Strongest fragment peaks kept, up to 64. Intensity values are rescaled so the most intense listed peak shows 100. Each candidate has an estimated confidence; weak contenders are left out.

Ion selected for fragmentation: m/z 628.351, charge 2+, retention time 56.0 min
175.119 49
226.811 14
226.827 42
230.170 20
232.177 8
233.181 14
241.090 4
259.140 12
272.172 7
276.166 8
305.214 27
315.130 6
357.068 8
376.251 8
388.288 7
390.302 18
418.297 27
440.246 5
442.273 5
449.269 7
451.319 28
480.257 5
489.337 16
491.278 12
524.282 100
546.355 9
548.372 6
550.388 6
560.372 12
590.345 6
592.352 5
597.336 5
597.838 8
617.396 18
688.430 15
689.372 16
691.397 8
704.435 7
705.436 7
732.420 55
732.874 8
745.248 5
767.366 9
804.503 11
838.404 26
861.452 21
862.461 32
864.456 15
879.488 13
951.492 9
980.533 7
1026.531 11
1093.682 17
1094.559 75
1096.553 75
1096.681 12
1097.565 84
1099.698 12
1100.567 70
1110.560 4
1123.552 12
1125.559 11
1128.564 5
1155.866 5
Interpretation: (tmtpro)-LAAGDFTTR, 99%
Precursor neutral mass: 1254.687 Da
Assignments: 524.282 y4 | 732.420 b5 | 175.119 y1 | 418.297 b1 | 305.214 cleaved tag | 838.404 y8 | 390.302 a1 | 617.396 b4 | 489.337 b2 | 879.488 b6 | 560.372 b3 | 259.140 y2-17 | 767.366 y7 | 276.166 y2 | 980.533 b7 | 315.130 int. AAGD

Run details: The digestion used trypsin. For these measurements the instrument was Orbitrap Fusion Lumos.